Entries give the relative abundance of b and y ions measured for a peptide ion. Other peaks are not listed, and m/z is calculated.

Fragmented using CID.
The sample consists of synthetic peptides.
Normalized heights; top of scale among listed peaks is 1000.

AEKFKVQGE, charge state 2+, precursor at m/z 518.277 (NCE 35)
418.24   1000 <y7++>
707.37   770 <y6>
835.47   280 <y7>
560.30   250 <y5>
476.25   170 <b4>
703.41   140 <b6>
831.47   120 <b7>
432.21   90 <y4>
482.76   90 <y8++>
201.09   80 <b2>
416.24   80 <b7++>
604.35   80 <b5>
205.08   70 <y2>
329.18   70 <b3>
333.14   60 <y3>
444.75   40 <b8++>
888.49   20 <b8>

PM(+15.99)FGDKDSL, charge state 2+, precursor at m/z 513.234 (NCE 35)
781.37   1000 <y7>
447.69   614 <b8++>
245.10   457 <b2>
634.30   271 <y6>
404.17   257 <b7++>
564.21   200 <b5>
219.13   129 <y2>
462.26   129 <y4>
692.31   129 <b6>
807.33   129 <b7>
928.41   129 <y8>
464.71   114 <y8++>
392.16   100 <b3>
894.37   71 <b8>
449.19   57 <b4>
334.16   43 <y3>
577.28   43 <y5>
391.19   29 <y7++>

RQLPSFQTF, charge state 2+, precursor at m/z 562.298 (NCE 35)
398.25   1000 <b3>
726.35   860 <y6>
479.76   800 <b8++>
857.46   360 <b7>
729.40   250 <b6>
267.13   210 <y2>
958.51   120 <b8>
395.19   100 <y3>
166.09   40 <y1>
285.17   40 <b2>
582.34   40 <b5>
839.43   40 <y7>
429.24   30 <b7++>
495.30   30 <b4>
542.26   30 <y4>
629.29   10 <y5>

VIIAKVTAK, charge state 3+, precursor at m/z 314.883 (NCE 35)
365.74   1000 <y7++>
213.16   160 <b2>
422.29   130 <y8++>
418.27   20 <y4>
209.64   10 <y4++>
546.36   10 <y5>

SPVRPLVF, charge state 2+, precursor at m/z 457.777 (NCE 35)
749.47   1000 <b7>
375.24   950 <b7++>
166.09   510 <y1>
440.26   350 <b4>
650.40   220 <b6>
475.29   160 <y4>
265.15   110 <y2>
414.26   110 <y7++>
730.46   110 <y6>
631.39   90 <y5>
325.70   50 <b6++>
185.09   40 <b2>
284.16   40 <b3>
365.73   40 <y6++>
316.20   20 <y5++>
220.63   10 <b4++>

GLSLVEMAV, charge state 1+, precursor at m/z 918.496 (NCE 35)
801.42   1000 <b8>
730.38   370 <b7>
599.34   200 <b6>
470.30   60 <b5>
548.27   20 <y5>
371.23   10 <b4>
449.21   10 <y4>
661.36   10 <y6>
748.39   10 <y7>

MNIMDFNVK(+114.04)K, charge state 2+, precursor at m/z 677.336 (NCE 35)
995.50   1000 <y7>
864.46   820 <y6>
246.09   450 <b2>
359.17   430 <b3>
749.43   420 <y5>
1108.58   330 <y8>
554.79   260 <y8++>
602.36   260 <y4>
611.82   230 <y9++>
389.25   190 <y2>
605.24   150 <b5>
1207.56   150 <b9>
488.32   120 <y3>
965.42   80 <b8>
490.22   60 <b4>
752.31   50 <b6>
498.25   40 <y7++>
866.35   40 <b7>
1222.62   40 <y9>
604.28   20 <b9++>

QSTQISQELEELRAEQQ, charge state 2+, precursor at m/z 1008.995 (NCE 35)
935.96   1000 <b16++>
631.32   810 <y5>
1459.70   510 <y12>
744.40   430 <y6>
873.44   400 <y7>
1115.57   240 <y9>
1244.61   210 <y10>
1386.67   170 <b12>
1542.78   160 <b13>
1372.67   150 <y11>
1742.86   150 <b15>
902.42   140 <b8>
1144.55   120 <b10>
1273.59   100 <b11>
850.93   90 <y14++>
901.45   90 <y15++>
1002.49   90 <y8>
1572.79   90 <y13>
475.21   80 <y4>
871.93   80 <b15++>
1613.81   80 <b14>
944.97   70 <y16++>
645.32   60 <b6>
558.29   50 <b5>
773.38   30 <b7>
445.20   20 <b4>
686.84   20 <y11++>
771.89   20 <b13++>
807.41   20 <b14++>
1700.84   20 <y14>
1870.91   20 <b16>

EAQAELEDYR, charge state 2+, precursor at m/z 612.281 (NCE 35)
695.34   1000 <y5>
582.25   720 <y4>
824.38   530 <y6>
895.42   450 <y7>
453.21   360 <y3>
512.24   360 <y8++>
338.18   320 <y2>
886.38   160 <b8>
529.23   120 <b5>
329.15   110 <b3>
642.31   110 <b6>
771.35   70 <b7>
400.18   50 <b4>
1023.47   50 <y8>
1049.44   40 <b9>
201.09   30 <b2>
175.12   20 <y1>
547.76   20 <y9++>

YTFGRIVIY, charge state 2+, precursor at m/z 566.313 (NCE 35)
837.46   1000 <b7>
950.55   970 <b8>
475.78   860 <b8++>
295.17   520 <y2>
867.51   470 <y7>
182.08   340 <y1>
419.23   250 <b7++>
265.12   170 <b2>
738.39   170 <b6>
394.23   130 <y3>
720.44   120 <y6>
434.26   100 <y7++>
484.78   70 <y8++>
625.31   60 <b5>
968.56   40 <y8>
507.32   30 <y4>
412.19   20 <b3>
469.21   20 <b4>

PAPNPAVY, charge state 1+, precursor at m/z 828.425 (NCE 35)
647.35   1000 <b7>
660.34   980 <y6>
380.19   290 <b4>
449.24   290 <y4>
548.28   130 <b6>
731.37   50 <y7>
281.15   20 <y2>
352.19   20 <y3>
477.25   20 <b5>
563.28   10 <y5>

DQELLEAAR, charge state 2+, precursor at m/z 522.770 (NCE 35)
801.45   1000 <y7>
559.32   900 <y5>
446.24   820 <y4>
672.40   600 <y6>
486.22   540 <b4>
599.30   470 <b5>
244.09   440 <b2>
373.14   400 <b3>
317.19   320 <y3>
728.35   220 <b6>
246.16   160 <y2>
799.38   160 <b7>
870.42   150 <b8>
175.12   70 <y1>
465.26   30 <y8++>

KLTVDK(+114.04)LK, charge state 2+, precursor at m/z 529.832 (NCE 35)
817.48   1000 <y6>
930.56   590 <y7>
502.33   380 <y3>
617.36   230 <y4>
716.43   210 <y5>
912.55   210 <b7>
557.33   190 <b5>
242.19   120 <b2>
799.47   90 <b6>
442.30   80 <b4>
456.78   40 <b7++>
343.23   30 <b3>
465.78   30 <y7++>
260.20   20 <y2>

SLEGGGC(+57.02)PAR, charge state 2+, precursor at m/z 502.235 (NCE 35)
674.30   1000 <y7>
803.35   780 <y8>
343.21   680 <y3>
402.18   680 <y8++>
201.12   450 <b2>
617.28   260 <y6>
560.26   240 <y5>
330.17   210 <b3>
444.21   140 <b5>
661.26   140 <b7>
387.19   90 <b4>
175.12   80 <y1>
458.72   80 <y9++>
829.35   60 <b9>
246.16   30 <y2>
309.14   30 <y6++>